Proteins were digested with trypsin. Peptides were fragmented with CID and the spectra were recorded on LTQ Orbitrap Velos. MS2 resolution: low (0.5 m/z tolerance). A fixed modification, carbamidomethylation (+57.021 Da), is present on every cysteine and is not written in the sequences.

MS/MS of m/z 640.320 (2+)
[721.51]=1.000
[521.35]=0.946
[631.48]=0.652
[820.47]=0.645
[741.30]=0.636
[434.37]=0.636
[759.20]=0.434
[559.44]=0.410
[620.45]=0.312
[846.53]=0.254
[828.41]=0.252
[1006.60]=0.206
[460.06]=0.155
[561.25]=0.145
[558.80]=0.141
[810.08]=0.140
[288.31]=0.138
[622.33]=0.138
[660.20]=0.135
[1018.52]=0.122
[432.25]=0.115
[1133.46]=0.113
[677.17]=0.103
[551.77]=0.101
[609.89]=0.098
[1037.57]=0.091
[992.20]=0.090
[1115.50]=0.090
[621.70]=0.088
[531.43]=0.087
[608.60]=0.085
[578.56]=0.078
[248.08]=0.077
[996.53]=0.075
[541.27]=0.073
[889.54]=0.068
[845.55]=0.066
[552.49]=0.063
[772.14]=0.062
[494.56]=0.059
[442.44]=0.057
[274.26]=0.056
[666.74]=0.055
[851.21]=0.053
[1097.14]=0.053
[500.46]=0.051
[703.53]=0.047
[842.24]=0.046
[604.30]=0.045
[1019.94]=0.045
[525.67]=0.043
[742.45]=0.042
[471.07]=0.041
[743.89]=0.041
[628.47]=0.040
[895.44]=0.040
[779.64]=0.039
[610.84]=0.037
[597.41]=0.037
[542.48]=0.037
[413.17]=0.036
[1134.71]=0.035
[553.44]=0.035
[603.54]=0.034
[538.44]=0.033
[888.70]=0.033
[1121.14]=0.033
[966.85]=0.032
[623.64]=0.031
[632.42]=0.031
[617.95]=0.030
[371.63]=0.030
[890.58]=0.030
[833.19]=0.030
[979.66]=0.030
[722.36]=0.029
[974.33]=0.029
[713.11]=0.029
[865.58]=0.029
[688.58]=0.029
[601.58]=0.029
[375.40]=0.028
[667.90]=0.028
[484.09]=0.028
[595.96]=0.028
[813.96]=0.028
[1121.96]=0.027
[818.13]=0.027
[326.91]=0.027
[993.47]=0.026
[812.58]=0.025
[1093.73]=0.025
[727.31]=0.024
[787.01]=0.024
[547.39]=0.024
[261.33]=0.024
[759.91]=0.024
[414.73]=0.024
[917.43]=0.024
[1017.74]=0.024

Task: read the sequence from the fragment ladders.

The neutral mass of the precursor (m/z 640.320, 2+) is 1278.625 Da.

y series, C-terminal end first, starting from the mass of water plus a proton (19.018):
y2 248.08: +229.06 = tentatively D + N, or K/Q + T, order unknown
y3 434.37: +186.29 = W
y4 521.35: +86.98 = S
y5 620.45: +99.10 = V
y6 721.51: +101.06 = T
y7 820.47: +98.96 = V
y8 1006.60: +186.13 = W
Gap between the last y ion and the whole peptide (MH+): 273.03 = tentatively C(+57.02) + L/I, or S + W, order unknown

b ladder, starting at 1.007 for a proton, read from the N-terminus:
b(n) 274.26: +273.25 = tentatively C(+57.02) + L/I, or S + W, order unknown
b(n) 460.06: +185.80 = W
b(n) 559.44: +99.38 = V
b(n) 660.20: +100.76 = T
b(n) 759.20: +99.00 = V
b(n) 846.53: +87.33 = S
b(n) 1133.46: +286.93 = tentatively M + R, or T + W, order unknown
MH+ - H2O - last b ion: 128.16 = K/Q

From b 1133.46, y 248.08 and the neutral mass: 100.90 = T

Result: <gap 273.25>WVTVSWT(K/Q), incomplete where a mass is shown.

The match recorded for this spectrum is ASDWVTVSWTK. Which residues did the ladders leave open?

The gap of 273.25 is ASD, calculated 273.096.
The peptide's calculated mass is 1278.624 Da.

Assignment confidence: high
Annotation: 248.08: y2, 434.37: y3, 521.35: y4, 620.45: y5, 721.51: y6, 820.47: y7, 1006.60: y8, 561.25: y9++, 274.26: b3, 460.06: b4, 559.44: b5, 660.20: b6, 759.20: b7, 846.53: b8, 1133.46: b10, 703.53: y6-H2O, 541.27: b5-H2O, 741.30: b7-H2O, 828.41: b8-H2O, 1115.50: b10-H2O, 432.25: a4, 631.48: p-H2O++, 722.36: y6 M+1, 742.45: b7-H2O M+1